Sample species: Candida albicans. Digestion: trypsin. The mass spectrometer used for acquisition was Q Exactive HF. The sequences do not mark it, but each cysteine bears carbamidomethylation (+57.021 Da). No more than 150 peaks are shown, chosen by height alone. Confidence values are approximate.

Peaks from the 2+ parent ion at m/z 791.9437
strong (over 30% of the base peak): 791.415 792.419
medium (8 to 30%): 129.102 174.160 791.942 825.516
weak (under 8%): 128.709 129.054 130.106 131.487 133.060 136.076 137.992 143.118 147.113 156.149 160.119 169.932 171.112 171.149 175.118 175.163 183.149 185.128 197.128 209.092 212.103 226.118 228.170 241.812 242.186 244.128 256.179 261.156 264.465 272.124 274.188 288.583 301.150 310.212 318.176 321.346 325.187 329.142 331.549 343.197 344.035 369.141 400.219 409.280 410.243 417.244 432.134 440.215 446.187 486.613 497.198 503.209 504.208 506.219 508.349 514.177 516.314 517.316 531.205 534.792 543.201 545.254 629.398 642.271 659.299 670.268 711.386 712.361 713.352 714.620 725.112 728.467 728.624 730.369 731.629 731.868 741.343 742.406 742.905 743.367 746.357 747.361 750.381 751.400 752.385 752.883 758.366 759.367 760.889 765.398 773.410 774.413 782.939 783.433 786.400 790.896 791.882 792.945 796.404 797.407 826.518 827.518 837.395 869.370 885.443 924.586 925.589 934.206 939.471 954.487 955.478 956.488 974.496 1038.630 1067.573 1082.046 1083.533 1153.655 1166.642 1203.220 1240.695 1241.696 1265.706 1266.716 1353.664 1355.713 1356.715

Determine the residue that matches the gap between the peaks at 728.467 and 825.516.
A residue mass of 97.053, that of proline (P), matches the observed gap of 97.049.

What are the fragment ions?
129.102 (y1-18); 130.106 (y1-18 13C); 147.113 (y1); 197.128 (int VP); 228.170 (b2); 244.128 (y2-17); 261.156 (y2); 301.150 (y3-17); 310.212 (int PVL); 318.176 (y3); 325.187 (b3-18); 329.142 (int DNV); 343.197 (b3); 400.219 (y4-17); 409.280 (int VPVL); 417.244 (y4); 432.134 (int DSDN); 446.187 (int KDSD); 508.349 (int PVLVV); 516.314 (y5); 517.316 (y5 13C); 545.254 (b5); 629.398 (y6); 642.271 (b6-17); 659.299 (b6); 728.467 (y7); 730.369 (a7); 741.343 (b7-17); 742.406 (y14^2+); 742.905 (y14^2+ 13C); 758.366 (b7); 759.367 (b7 13C); 782.939 (precursor-18^2+); 783.433 (precursor-17^2+); 791.942 (precursor^2+); 825.516 (y8); 826.518 (y8 13C); 827.518 (y8 13C2); 924.586 (y9); 925.589 (y9 13C); 954.487 (b9); 1038.630 (y10); 1067.573 (b10); 1153.655 (y11); 1166.642 (b11); 1240.695 (y12); 1241.696 (y12 13C); 1265.706 (b12); 1266.716 (b12 13C); 1355.713 (y13); 1356.715 (y13 13C)

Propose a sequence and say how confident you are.
1) VKDSDNVPVLVVGNK (0.99)

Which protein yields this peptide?
Ras-like protein 1 (RAS1, Q59XU5), residues 104 to 118.

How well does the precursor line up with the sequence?
Against the calculated m/z of 791.9436, the error is +0.1 ppm.

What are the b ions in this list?
b2, b3, b5, b6, b7, b9, b10, b11 and b12.

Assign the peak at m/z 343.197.
m/z 343.197, ion b3, the first 3 residues (VKD), charge 1+.